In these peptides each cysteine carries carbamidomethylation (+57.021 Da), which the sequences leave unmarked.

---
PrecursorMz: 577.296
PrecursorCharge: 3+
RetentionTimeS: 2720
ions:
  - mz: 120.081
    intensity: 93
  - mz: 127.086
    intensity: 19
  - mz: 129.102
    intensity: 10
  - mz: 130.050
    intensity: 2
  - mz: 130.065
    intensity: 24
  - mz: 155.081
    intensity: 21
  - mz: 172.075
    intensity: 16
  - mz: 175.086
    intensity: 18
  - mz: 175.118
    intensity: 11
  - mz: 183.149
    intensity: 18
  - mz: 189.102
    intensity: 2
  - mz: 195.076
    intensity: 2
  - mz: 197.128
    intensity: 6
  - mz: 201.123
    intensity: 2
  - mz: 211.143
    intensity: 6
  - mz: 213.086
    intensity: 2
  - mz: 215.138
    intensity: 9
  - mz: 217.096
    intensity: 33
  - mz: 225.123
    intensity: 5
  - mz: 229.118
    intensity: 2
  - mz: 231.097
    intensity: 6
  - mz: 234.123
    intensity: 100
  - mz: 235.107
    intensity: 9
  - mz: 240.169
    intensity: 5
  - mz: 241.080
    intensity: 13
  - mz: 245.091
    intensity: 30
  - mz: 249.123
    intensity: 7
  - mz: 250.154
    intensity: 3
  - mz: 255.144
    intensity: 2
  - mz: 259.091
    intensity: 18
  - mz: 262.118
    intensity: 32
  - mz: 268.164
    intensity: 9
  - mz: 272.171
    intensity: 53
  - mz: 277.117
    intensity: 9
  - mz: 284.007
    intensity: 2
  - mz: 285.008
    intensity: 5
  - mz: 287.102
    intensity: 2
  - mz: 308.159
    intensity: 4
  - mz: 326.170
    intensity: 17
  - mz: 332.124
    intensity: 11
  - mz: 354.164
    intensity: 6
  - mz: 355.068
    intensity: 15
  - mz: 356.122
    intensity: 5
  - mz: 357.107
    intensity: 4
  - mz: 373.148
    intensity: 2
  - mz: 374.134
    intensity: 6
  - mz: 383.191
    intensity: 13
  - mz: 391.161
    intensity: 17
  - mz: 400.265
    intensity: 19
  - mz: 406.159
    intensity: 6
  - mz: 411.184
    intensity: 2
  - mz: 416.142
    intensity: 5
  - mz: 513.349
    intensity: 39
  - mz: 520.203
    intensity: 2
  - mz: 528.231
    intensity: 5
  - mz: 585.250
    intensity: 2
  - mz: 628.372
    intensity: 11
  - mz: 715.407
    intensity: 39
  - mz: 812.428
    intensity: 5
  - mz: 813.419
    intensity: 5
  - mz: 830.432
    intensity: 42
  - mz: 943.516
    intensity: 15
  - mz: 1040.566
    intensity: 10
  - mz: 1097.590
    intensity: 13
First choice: NFEEIGPLDSDLKPR, 99%
Modifications: none | Matched intensity: 77% | Bond coverage: 13 of 14 | From protein: Retinoid-inducible serine carboxypeptidase (SCPEP1, Q9HB40) | Species: Homo sapiens | Neutral mass: 1728.866 Da | Stretches of unproven order: N1-F2
Marked peaks: y1 = 175.118; y2 = 272.171; y3 = 400.265; y4 = 513.349; y5 = 628.372; y6 = 715.407; y7 = 830.432; y8 = 943.516; y9 = 1040.566; y10 = 1097.590; b2 = 262.118; b3 = 391.161; b4 = 520.203; y2-NH3 = 255.144; y7-H2O = 812.428; b2-NH3 = 245.091; b3-H2O = 373.148; b3-NH3 = 374.134; a2 = 234.123; GP-CO internal = 127.086; GP internal = 155.081; PL-CO internal = 183.149; LD-CO internal = 201.123; PL internal = 211.143; LD internal = 229.118; EE-CO internal = 231.097; EE-H2O internal = 241.080; FE-CO internal = 249.123; EE internal = 259.091; IGP internal = 268.164; FE internal = 277.117; PLD internal = 326.170; GPLD internal = 383.191; FEE internal = 406.159; PLDSD internal = 528.231; Imm-F = 120.081

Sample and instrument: Taxon: Homo sapiens. These are HCD spectra.